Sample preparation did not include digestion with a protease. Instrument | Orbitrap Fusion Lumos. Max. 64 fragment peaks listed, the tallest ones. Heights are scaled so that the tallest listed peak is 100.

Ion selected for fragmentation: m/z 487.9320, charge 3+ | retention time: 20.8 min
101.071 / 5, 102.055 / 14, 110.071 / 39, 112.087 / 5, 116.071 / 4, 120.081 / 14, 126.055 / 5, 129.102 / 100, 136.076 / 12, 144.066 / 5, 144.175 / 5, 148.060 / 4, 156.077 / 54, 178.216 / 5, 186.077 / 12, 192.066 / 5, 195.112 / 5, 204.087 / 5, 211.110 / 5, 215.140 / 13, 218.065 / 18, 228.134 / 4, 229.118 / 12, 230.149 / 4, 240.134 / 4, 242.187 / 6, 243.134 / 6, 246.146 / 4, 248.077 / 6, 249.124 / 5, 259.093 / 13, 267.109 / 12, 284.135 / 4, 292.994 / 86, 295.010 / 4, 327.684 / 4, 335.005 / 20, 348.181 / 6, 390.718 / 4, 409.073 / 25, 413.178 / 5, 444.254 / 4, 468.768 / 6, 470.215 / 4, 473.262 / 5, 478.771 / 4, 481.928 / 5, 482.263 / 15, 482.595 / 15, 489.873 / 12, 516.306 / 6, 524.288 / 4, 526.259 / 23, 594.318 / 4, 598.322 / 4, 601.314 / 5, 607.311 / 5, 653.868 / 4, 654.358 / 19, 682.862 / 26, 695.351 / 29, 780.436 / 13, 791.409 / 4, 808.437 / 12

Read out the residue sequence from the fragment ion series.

Precursor record: m/z 487.9320 | charge 3+ | neutral mass 1460.774 Da.

With water plus a proton (19.018) as the starting point, the y ladder from the C-terminus reads:
y1 156.077: +137.059 = H
y2 284.135: +128.058 = Q
y3 413.178: +129.043 = E
y4 526.259: +113.081 = L/I
y5 654.358: +128.099 = K
Taking the last y ion from MH+ leaves 807.42 = unidentified residues

Reading from the N-terminal end, the b series starts at a proton (1.007):
b2 195.112: +194.105 = possibly P + P
b 695.351: +500.239 = unidentified residues
b 808.437: +113.086 = L/I

Result: {194.105}{500.239}LKLEQH, incomplete where a mass is shown. Mass does not tell L from I, so L stands for either.

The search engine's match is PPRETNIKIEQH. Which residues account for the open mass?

194.105 = PP (calculated 194.106)
500.239 = RETN (calculated 500.234)
The peptide's calculated mass is 1460.774 Da.

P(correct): 99%
Labelled peaks: y1 (156.077), y2 (284.135), y3 (413.178), y4 (526.259), y5 (654.358), y5^2+ (327.684), y11^2+ (682.862), b2 (195.112), b6 (695.351), b6^2+ (348.181), b7 (808.437), b8^2+ (468.768), b11^2+ (653.868), y2-NH3 (267.109), b7-NH3 (791.409), b9-H2O^2+ (516.306), a7 (780.436), prec-H2O^3+ (481.928), prec-NH3^3+ (482.263), immonium Q (101.071), immonium E (102.055), immonium H (110.071), immonium R-NH3 (112.087), prec-NH3^3+ iso1 (482.595)